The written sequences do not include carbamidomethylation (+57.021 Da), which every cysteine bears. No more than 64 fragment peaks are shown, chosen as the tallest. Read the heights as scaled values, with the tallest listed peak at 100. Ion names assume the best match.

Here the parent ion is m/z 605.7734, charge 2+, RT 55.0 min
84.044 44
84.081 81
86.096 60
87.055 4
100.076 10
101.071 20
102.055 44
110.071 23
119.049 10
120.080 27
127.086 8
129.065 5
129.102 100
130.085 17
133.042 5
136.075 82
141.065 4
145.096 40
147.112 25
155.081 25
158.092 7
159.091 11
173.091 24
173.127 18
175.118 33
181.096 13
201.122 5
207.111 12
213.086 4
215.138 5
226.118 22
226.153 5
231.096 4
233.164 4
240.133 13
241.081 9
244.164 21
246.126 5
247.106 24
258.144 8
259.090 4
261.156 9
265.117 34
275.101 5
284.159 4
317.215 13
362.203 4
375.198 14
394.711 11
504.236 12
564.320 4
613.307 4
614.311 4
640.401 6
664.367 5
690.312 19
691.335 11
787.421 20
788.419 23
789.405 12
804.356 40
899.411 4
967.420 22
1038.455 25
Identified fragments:
175.118,y(1)
375.198,y(3)
504.236,y(4)
690.312,y(5)
804.356,y(6)
967.420,y(7)
1038.455,y(8)
173.091,b(2)
158.092,y(1)-NH3
155.081,b(2)-H2O
226.118,b(3)-H2O
145.096,a(2)
84.044,E-H2O immonium
87.055,N immonium
102.055,E immonium
136.075,Y immonium
159.091,W immonium
Peptide call: ATAYNWEAER
Probability: 0.90
Next best: nothing close
Modified residues: none | Chemical formula: C53H75N15O18 | Precursor mass error: -7.6 ppm | Protein: Phosphatidylserine synthase (MEDL_39471, A0A8S3SZ27) | Residues: 17-26 | Measured neutral mass: 1209.532 Da | Order not fixed by the main ion series: A1-T2, A8-E9

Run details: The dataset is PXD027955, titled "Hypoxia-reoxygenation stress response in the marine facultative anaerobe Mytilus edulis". The sample was prepared from Mytilus edulis. The study tests how isolated mitochondria of the blue mussel respond to acute hypoxia-reoxygenation stress (10 min anoxia then 15 min reoxygenation) compared with normoxic controls. Enriched mitochondrial phosphoproteins were analysed by label-free LC-MS/MS in five biological replicates per condition. The protease here was trypsin. Data were collected on Q Exactive.